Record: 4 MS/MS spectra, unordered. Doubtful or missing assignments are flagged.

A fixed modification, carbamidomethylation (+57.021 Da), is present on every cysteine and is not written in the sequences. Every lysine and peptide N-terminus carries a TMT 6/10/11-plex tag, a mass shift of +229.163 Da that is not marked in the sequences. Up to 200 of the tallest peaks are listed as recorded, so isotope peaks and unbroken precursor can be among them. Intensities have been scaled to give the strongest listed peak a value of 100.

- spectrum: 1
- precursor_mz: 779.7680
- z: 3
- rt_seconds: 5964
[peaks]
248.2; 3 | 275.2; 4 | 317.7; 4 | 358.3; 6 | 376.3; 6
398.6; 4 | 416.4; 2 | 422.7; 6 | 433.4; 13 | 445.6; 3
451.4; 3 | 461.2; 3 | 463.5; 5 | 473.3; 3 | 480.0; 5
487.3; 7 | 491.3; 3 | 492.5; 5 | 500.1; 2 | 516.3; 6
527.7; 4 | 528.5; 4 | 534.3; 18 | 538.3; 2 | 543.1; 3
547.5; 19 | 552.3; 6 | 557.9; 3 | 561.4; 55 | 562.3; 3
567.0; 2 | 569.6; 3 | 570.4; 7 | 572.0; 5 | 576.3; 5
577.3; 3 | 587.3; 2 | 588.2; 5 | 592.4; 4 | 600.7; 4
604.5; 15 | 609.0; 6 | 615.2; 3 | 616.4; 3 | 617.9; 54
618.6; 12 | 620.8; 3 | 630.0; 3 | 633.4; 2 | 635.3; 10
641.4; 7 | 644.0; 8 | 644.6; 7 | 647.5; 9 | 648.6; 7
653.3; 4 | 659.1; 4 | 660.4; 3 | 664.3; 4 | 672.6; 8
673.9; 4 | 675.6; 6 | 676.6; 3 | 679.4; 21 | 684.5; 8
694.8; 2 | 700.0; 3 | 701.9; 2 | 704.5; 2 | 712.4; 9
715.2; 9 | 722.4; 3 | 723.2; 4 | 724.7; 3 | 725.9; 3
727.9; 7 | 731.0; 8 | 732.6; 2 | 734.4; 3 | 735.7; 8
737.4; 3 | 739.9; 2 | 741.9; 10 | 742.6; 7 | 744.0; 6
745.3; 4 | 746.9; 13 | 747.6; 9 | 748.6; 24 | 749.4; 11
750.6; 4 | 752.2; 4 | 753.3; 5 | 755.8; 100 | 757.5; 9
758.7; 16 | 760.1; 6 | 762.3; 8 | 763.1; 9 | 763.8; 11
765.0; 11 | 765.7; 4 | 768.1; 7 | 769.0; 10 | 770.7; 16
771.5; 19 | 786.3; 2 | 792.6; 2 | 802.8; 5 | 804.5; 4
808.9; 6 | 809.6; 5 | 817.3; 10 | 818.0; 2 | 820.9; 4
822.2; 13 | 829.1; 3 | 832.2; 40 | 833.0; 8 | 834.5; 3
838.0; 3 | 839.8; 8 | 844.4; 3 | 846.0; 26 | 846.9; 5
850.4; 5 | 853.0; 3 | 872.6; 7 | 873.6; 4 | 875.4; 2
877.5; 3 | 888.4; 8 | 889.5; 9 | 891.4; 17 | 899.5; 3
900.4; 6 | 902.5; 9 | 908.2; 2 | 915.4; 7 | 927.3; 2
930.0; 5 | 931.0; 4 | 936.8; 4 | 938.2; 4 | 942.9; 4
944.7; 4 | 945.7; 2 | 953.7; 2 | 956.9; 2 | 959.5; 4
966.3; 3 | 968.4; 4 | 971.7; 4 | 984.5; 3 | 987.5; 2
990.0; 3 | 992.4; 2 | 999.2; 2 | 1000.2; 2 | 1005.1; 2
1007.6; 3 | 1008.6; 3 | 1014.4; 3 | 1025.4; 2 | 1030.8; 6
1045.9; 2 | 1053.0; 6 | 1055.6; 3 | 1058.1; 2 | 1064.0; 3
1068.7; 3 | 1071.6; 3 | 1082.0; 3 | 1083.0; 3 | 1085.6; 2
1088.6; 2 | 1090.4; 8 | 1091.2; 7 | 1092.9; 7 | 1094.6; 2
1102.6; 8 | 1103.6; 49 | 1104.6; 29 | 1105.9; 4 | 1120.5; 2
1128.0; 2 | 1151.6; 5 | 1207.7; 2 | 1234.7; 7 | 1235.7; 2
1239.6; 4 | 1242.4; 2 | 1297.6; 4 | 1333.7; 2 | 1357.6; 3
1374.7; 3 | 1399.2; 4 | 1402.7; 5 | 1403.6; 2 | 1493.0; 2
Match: KQENYIPDEDLTGK
Probability correct: 98%
Chemical formula: C95[13C]12H172N21[15N]3O33; Calculated monoisotopic mass: 2336.2832 Da; Precursor mass error: -0.5 ppm; Share of listed intensity explained: 22%
Fragment matches: 376.3 -> y1, 433.4 -> y2, 534.3 -> y3, 561.4 -> b5++, 587.3 -> b1, 617.9 -> b6++, 647.5 -> y4, 747.6 -> y11++, 844.4 -> b3, 846.0 -> b10++, 891.4 -> y6, 902.5 -> b11++, 1103.6 -> y8, 1104.6 -> y8 isotope, 1234.7 -> b6, 1235.7 -> b6 isotope

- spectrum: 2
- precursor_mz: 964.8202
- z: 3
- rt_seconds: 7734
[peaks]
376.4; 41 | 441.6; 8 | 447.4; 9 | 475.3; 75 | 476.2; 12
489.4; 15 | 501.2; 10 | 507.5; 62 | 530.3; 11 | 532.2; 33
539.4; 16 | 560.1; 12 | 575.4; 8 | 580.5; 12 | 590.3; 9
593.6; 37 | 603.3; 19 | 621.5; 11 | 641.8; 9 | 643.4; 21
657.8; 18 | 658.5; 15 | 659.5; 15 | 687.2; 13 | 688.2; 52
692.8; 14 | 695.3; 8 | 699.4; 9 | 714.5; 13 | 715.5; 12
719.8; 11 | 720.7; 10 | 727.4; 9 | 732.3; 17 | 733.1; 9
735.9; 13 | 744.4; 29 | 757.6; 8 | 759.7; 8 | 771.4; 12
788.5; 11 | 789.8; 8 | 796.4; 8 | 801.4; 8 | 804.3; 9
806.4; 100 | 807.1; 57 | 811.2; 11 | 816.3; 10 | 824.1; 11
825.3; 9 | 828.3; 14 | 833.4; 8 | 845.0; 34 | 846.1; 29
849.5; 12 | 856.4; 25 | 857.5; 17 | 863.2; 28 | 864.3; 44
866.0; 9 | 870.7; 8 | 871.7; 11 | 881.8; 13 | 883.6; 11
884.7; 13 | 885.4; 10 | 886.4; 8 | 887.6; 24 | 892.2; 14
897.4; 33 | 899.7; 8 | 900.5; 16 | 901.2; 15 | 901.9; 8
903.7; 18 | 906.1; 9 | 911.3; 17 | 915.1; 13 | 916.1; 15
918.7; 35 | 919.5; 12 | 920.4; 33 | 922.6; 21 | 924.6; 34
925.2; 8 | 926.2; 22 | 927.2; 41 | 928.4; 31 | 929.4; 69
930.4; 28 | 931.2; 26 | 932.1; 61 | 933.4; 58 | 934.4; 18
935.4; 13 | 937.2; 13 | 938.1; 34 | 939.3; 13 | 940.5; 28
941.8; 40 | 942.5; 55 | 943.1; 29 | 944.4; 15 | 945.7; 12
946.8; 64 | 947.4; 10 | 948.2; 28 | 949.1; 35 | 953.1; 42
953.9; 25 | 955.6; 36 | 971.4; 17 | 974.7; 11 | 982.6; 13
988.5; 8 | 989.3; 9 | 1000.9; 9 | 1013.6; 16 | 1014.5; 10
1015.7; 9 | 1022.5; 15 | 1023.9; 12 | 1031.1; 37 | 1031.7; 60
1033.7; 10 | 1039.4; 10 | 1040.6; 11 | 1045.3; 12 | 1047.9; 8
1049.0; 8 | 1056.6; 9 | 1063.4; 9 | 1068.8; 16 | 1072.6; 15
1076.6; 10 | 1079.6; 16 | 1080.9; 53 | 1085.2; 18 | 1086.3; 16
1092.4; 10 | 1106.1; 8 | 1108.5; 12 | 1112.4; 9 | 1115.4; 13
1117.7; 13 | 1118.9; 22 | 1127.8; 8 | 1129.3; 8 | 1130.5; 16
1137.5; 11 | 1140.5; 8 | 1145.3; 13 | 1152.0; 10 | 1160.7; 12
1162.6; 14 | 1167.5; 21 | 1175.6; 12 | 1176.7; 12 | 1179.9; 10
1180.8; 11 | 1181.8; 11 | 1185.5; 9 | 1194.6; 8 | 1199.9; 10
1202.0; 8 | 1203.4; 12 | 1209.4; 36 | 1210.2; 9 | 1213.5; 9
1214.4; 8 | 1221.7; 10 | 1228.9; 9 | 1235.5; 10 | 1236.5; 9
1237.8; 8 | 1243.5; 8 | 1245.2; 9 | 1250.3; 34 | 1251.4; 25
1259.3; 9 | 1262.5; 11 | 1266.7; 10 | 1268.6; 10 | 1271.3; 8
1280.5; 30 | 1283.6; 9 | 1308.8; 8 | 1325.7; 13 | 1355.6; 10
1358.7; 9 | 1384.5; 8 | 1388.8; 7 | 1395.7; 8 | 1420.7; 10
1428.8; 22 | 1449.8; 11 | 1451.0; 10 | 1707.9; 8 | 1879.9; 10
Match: no peptide assigned

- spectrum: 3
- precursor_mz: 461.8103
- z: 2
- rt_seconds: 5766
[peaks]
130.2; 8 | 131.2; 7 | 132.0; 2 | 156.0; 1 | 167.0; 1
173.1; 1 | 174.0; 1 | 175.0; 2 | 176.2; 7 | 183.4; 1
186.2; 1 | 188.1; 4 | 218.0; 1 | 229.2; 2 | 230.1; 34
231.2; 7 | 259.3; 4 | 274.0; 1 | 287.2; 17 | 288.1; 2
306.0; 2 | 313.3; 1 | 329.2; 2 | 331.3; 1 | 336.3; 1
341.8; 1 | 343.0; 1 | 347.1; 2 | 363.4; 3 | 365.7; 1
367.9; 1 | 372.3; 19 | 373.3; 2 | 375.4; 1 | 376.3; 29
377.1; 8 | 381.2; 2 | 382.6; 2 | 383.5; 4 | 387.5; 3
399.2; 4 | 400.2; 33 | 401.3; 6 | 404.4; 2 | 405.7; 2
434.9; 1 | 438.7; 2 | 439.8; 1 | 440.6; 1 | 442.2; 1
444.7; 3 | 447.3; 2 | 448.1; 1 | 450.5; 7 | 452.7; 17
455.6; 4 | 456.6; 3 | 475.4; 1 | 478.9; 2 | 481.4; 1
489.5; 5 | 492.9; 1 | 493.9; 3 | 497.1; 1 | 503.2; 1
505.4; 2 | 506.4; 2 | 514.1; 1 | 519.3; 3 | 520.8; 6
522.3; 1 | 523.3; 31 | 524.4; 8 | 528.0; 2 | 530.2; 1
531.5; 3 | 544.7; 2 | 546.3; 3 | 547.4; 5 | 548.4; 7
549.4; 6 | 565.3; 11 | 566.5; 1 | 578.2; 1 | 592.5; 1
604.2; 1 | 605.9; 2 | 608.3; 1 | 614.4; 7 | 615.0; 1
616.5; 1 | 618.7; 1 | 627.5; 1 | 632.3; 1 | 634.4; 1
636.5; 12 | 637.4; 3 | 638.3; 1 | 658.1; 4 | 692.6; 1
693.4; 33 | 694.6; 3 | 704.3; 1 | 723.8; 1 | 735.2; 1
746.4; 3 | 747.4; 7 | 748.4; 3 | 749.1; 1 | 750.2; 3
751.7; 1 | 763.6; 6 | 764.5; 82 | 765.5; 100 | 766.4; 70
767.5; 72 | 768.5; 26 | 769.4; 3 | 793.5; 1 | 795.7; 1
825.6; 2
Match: no confident match

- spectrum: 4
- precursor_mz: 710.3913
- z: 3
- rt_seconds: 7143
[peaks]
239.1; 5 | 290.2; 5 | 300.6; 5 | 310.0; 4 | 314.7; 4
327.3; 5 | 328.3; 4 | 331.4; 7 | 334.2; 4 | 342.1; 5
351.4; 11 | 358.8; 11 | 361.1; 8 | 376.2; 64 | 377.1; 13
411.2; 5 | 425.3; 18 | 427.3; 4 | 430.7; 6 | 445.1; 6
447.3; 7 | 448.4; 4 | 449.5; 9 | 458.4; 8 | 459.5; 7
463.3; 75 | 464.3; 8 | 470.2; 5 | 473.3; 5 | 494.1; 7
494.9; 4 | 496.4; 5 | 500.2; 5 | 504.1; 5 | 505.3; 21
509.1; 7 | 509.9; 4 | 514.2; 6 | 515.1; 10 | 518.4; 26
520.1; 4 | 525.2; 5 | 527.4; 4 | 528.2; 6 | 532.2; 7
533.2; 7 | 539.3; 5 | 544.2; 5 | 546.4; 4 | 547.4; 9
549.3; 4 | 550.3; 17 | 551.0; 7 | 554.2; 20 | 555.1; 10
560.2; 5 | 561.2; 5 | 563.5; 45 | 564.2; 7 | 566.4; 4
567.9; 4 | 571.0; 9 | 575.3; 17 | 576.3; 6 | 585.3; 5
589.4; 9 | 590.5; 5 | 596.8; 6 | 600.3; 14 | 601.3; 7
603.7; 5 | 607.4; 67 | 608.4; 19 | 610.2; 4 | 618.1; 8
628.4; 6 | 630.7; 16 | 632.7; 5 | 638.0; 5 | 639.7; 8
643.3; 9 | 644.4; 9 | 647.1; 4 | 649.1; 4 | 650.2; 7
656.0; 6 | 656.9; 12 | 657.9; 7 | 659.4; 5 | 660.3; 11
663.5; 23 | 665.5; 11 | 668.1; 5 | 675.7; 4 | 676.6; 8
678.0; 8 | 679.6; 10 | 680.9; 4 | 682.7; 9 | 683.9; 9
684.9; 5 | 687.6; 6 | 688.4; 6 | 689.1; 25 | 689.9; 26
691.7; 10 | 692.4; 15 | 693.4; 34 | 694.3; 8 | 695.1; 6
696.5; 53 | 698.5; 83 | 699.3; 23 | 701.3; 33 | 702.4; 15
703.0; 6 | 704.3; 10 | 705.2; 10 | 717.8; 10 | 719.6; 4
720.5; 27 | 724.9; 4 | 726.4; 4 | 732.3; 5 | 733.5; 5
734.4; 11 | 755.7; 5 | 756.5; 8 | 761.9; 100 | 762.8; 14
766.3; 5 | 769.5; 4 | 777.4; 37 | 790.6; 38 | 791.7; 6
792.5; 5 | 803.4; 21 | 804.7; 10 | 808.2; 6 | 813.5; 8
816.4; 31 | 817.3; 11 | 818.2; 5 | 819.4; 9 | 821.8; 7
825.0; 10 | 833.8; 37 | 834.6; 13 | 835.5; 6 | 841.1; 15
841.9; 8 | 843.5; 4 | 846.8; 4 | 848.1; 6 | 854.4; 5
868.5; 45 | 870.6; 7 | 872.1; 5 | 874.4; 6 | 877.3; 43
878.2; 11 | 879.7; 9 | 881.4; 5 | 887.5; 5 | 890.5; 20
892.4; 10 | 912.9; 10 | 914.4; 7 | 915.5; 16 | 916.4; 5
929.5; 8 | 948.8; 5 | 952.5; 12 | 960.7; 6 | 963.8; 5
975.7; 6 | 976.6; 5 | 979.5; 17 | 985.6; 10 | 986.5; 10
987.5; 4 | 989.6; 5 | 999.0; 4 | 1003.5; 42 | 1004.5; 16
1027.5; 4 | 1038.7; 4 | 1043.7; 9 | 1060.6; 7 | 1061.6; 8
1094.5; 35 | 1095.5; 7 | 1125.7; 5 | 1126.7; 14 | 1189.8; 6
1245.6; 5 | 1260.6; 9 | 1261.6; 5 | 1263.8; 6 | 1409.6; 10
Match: no peptide assigned

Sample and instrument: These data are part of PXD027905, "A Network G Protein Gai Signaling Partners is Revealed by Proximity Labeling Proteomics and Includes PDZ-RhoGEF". This sample is of Homo sapiens origin. Proteins were proteolysed with trypsin. Instrument = Orbitrap Fusion; fragmentation = CID. Fragment m/z values are accurate only to about 0.5.